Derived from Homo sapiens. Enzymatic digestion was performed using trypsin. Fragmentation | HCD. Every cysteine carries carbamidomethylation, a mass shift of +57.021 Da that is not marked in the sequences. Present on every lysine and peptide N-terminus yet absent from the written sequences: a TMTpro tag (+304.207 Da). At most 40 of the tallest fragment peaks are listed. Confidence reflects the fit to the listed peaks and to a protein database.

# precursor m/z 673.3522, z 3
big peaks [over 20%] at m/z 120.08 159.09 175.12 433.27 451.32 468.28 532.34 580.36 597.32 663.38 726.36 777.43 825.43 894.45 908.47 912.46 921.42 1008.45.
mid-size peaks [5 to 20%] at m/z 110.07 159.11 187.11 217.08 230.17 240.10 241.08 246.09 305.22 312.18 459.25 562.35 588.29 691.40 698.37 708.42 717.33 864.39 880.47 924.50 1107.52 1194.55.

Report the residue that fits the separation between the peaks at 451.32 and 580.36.
A gap of 129.04 fits glutamate (E), residue mass 129.04.

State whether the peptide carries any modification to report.
Nope.

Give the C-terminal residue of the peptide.
K, that is, lysine.

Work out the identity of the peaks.
451.32: y1 +K, 580.36: y2 +E, 708.42: y3 +Q, 924.50: y5 +SE, 433.27: b1 +Q, 532.34: b2 +V, 663.38: b3 +M, 777.43: b4 +N, 908.47: b5 +M, 562.35: y2-H2O, 691.40: y3-NH3, 880.47: a5, 159.09: Imm-W, 305.22: intact tag

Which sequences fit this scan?
QVMNMWSEQEK
Match probability: 0.99
Next best: none found
Probably co-isolated: YEEVSVSGFEEFHR [z=3] - 175.12: y1, 312.18: y2, 459.25: y3, 588.29: y4, 597.32: b2, 717.33: y5, 726.36: b3, 825.43: b4, 912.46: b5, 921.42: y7, 1008.45: y8, 1107.52: y9, 1194.55: y10